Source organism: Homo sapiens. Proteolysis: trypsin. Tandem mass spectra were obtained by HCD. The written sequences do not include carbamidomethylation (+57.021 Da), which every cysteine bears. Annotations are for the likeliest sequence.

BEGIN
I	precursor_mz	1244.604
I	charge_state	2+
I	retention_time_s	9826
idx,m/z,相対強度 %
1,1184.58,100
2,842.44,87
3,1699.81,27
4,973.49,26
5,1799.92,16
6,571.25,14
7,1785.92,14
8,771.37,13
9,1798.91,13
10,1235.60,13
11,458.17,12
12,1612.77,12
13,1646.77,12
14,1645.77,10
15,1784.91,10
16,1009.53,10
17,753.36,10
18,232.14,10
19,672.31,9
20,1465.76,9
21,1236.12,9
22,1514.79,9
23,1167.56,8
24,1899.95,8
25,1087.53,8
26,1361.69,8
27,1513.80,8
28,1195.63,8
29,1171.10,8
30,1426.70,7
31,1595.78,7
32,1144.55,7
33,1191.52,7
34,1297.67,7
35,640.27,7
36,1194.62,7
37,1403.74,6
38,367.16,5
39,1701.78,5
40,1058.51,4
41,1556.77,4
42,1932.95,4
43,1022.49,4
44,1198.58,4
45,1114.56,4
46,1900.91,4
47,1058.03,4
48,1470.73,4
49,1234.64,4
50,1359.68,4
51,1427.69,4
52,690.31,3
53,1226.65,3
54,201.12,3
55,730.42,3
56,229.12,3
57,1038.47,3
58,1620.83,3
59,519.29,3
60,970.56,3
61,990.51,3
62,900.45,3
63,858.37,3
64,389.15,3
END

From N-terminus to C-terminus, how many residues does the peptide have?
The peptide has 22 residues.

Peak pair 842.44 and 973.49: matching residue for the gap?
The match is methionine (M): gap 131.05, residue mass 131.04.

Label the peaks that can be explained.
519.29 y4, 842.44 y7, 973.49 y8, 1087.53 y9, 1184.58 y10, 1297.67 y11, 1426.70 y12, 1612.77 y14, 1699.81 y15, 1899.95 y17, 229.12 b2, 389.15 b3, 690.31 b6, 1191.52 b11, 1646.77 b15, 1167.56 y10-NH3, 458.17 b4-H2O, 571.25 b5-H2O, 672.31 b6-H2O, 771.37 b7-H2O, 201.12 a2, 1235.60 p-H2O 2+

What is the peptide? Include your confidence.
DLCSITVSGEEIPNMPPEMQLK (0.99)

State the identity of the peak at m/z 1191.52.
The peak at m/z 1191.52 is assigned to b11, which represents the first 11 residues (DLCSITVSGEE), charge 1+.

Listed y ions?
y4, y7, y8, y9, y10, y11, y12, y14, y15 and y17.